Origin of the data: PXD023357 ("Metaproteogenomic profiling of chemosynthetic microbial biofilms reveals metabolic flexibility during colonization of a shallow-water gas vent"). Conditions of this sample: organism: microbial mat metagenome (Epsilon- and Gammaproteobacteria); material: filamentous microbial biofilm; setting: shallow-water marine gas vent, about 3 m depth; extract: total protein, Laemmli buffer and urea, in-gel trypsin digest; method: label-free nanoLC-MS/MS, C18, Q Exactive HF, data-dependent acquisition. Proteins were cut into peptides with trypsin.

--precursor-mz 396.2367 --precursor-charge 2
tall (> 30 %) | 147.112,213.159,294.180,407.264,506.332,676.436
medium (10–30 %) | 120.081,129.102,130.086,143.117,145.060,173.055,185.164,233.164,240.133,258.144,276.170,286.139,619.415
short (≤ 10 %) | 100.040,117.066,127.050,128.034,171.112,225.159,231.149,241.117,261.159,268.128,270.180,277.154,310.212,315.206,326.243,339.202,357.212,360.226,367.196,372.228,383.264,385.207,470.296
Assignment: N[Deamidated]GLVLFK (prob. 99%)
PTMs: deamidation on N1 | Calculated monoisotopic mass: 790.4589 Da | Bond coverage: 6 of 6 | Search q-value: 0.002 | Stretches of unproven order: none
Labelled peaks:
120.081,imm. F
129.102,y(1)-H2O+
130.086,y(1)-NH3+
143.117,int GL-CO
145.060,a(2)+
147.112,y(1)+
171.112,int GL
173.055,b(2)+
185.164,int LV-CO
213.159,int LV
233.164,int LF-CO
258.144,a(3)+
261.159,int LF
268.128,b(3)-H2O+
270.180,int GLV
276.170,y(2)-H2O+
277.154,y(2)-NH3+
286.139,b(3)+
294.180,y(2)+
310.212,y(5)++
326.243,int LVL
357.212,a(4)+
360.226,int VLF
367.196,b(4)-H2O+
383.264,int GLVL
385.207,b(4)+
407.264,y(3)+
506.332,y(4)+
619.415,y(5)+
676.436,y(6)+